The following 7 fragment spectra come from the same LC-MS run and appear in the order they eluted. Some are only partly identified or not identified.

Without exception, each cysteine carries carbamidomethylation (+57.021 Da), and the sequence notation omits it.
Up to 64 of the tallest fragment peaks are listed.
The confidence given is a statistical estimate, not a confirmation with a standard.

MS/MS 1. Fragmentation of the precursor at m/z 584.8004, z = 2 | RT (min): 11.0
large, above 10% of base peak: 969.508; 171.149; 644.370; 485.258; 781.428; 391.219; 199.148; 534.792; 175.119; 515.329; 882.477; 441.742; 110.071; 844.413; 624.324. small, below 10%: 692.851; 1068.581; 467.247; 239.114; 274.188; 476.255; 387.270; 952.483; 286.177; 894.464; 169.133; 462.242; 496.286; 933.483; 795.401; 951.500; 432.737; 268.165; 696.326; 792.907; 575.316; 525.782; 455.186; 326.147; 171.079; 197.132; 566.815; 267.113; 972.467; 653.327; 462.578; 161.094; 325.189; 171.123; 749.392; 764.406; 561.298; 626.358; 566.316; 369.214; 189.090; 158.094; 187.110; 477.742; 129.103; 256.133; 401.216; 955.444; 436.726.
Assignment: no confident match

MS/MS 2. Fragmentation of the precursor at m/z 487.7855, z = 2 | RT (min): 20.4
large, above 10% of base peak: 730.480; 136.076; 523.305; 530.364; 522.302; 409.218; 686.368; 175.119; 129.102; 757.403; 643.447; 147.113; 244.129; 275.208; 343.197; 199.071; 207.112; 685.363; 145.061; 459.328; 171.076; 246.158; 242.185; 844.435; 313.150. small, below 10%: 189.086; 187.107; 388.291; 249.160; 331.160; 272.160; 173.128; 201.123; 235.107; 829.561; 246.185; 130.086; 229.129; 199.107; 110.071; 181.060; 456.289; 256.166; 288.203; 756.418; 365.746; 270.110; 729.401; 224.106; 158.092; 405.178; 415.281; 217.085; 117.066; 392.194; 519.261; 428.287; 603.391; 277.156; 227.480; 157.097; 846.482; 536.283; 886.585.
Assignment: none found

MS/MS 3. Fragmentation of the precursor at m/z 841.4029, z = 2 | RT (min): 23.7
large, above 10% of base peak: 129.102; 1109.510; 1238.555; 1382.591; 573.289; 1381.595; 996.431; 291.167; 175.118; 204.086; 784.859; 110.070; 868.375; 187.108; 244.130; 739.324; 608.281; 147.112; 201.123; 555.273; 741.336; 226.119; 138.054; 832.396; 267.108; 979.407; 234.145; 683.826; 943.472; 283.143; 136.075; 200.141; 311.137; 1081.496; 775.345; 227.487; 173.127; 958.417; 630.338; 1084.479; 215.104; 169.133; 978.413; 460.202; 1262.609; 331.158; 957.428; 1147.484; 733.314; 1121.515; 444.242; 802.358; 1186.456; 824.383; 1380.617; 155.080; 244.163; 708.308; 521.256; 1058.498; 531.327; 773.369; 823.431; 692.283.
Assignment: ISDKELQEMSTEGSK
Match probability: 99%
Close rivals: none close
PTMs: none; Theoretical neutral mass: 1680.7876 Da; Intensity explained: 54%; Backbone bonds with an ion: 14 of 14; Protein: Clusterin (CLU, P17697); Order taken from the database: none
Peaks accounted for: y1-H2O at 129.102; y1 at 147.112; a2 at 173.127; b2 at 201.123; y2 at 234.145; int. DK at 244.130; y3 at 291.167; int. SDK at 331.158; b4 at 444.242; int. SDKE at 460.202; y5 at 521.256; b5-H2O at 555.273; b5 at 573.289; y6 at 608.281; y12^2 at 683.826; y7 at 739.324; y13^2 at 741.336; y14^2 at 784.859; parent-H2O^2 at 832.396; y8 at 868.375; b8 at 943.472; y9-H2O at 978.413; y9-NH3 at 979.407; y9 at 996.431; y10 at 1109.510; y11 at 1238.555; b11 at 1262.609

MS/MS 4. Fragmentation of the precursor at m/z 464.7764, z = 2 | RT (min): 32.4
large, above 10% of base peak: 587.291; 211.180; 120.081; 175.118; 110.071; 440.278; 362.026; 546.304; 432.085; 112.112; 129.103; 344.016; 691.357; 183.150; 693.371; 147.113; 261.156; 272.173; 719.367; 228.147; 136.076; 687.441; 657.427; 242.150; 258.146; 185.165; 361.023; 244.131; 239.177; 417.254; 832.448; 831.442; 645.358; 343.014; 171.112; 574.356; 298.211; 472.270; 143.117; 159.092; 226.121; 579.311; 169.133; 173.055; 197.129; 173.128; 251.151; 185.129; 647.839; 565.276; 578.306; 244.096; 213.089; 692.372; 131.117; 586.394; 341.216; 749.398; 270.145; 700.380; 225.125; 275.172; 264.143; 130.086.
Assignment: N(deam)GVALIVNK
Match probability: 50%
Close rivals: N(deam)GVAIIVNK [30%]; something else [20%]
The I/L forms fit the peaks equally well.
Peaks accounted for under the best match: y1-H2O at 129.103; y1-NH3 at 130.086; y1 at 147.113; b2 at 173.055; a3 at 244.131; y2 at 261.156; y5 at 586.394; y6 at 657.427

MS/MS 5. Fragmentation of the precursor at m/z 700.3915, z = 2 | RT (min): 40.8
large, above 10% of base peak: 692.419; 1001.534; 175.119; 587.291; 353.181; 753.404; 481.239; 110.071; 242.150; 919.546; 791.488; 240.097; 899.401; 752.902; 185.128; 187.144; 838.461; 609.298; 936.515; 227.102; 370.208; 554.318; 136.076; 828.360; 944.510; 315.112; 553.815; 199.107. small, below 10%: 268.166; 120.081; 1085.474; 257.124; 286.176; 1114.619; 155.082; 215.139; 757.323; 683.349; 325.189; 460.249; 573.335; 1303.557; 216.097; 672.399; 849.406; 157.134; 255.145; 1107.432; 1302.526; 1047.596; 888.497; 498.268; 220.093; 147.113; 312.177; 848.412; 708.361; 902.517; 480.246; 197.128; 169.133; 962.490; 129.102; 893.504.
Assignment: QQLQ(-nh3)QVPGLLHR
Match probability: 50%
Close rivals: QQLQQ(-nh3)VPGLLHR [20%]; something else [30%]
Positional isomers that this scan does not fully resolve.
Peaks accounted for under the best match: imm H at 110.071; y1 at 175.119; b2-NH3 at 240.097; b2 at 257.124; int. PGL at 268.166; y2 at 312.177; int. QVP at 325.189; b3-NH3 at 353.181; b3 at 370.208; b4 at 481.239; b5 at 609.298; y6 at 692.419; b6 at 708.361; y7 at 791.488; y8-NH3 at 902.517; y8 at 919.546

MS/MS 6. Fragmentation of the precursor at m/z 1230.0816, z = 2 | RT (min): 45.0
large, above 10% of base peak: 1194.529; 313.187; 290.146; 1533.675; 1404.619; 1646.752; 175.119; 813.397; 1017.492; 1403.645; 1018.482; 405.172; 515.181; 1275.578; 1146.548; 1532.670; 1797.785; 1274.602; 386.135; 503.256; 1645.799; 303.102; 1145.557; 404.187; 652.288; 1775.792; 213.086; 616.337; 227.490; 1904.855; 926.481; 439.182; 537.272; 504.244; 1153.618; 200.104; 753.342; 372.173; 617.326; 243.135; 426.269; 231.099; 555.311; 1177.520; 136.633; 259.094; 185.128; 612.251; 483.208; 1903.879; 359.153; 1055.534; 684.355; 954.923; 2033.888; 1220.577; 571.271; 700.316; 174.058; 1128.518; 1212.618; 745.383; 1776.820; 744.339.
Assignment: IAQLEEELEEEQ(deam)GNTELVNDR
Match probability: 40%
Close rivals: IAQLEEELEEEQGN(deam)TELVNDR [25%]; IAQLEEELEEEQGNTELVN(deam)DR [20%]; something else [15%]
Positional isomers that this scan does not fully resolve.
Peaks accounted for under the best match: y1 at 175.119; b2 at 185.128; int. AQ at 200.104; int. TE-H2O at 213.086; int. TE at 231.099; int. LE at 243.135; int. EE at 259.094; y2 at 290.146; b3 at 313.187; int. LEE at 372.173; y3 at 404.187; b4 at 426.269; y4 at 503.256; b5 at 555.311; y5 at 616.337; b6 at 684.355; y6 at 745.383; b7 at 813.397; b8 at 926.481; y9 at 1017.492; b9 at 1055.534; y10-H2O at 1128.518; y10 at 1146.548; y11 at 1275.578; y12 at 1404.619; y13 at 1533.675; y14 at 1646.752; y15 at 1775.792; y17 at 2033.888

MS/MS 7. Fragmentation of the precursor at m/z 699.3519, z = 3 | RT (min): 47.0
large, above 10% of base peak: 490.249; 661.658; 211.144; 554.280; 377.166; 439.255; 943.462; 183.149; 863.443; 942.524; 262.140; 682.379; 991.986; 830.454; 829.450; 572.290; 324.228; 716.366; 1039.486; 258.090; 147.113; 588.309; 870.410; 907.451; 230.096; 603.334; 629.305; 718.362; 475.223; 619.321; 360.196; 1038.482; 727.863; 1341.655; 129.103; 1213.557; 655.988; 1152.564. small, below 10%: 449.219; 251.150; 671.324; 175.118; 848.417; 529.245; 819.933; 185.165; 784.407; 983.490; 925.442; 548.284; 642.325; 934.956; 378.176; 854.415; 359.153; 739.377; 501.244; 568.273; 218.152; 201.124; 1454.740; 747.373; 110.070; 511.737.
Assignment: IPCSALLKDDITQAVACAK and a sodium ion in place of a proton (+21.982 Da), position not fixed by the fragments
Match probability: 90%
Close rivals: none close
Peaks accounted for: y1-H2O at 129.103; y1 at 147.113; a2 at 183.149; y2-NH3 at 201.124; b2 at 211.144; y2 at 218.152; y3 at 378.176; y4 at 449.219; b5 at 529.245; y5 at 548.284; b10^2 at 568.273; y6 at 619.321; y17^3 at 629.305; b6 at 642.325; y18^3 at 661.658; y12^2 at 671.324; y13^2 at 727.863; b13^2 at 739.377; y7 at 747.373; y14^2 at 784.407; y15^2 at 819.933; y8 at 848.417; y16^2 at 863.443; y17-NH3^2 at 934.956; y17^2 at 943.462; y18-NH3^2 at 983.490; y18^2 at 991.986; y11 at 1213.557; y12 at 1341.655; y13 at 1454.740

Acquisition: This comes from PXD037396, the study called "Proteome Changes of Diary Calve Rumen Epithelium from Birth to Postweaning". organism=Bos taurus. Recorded for this sample: strain: Holstein; material: rumen epithelium. The peptides come from proteins digested with trypsin. MS instrument: Q Exactive HF | fragmentation: HCD.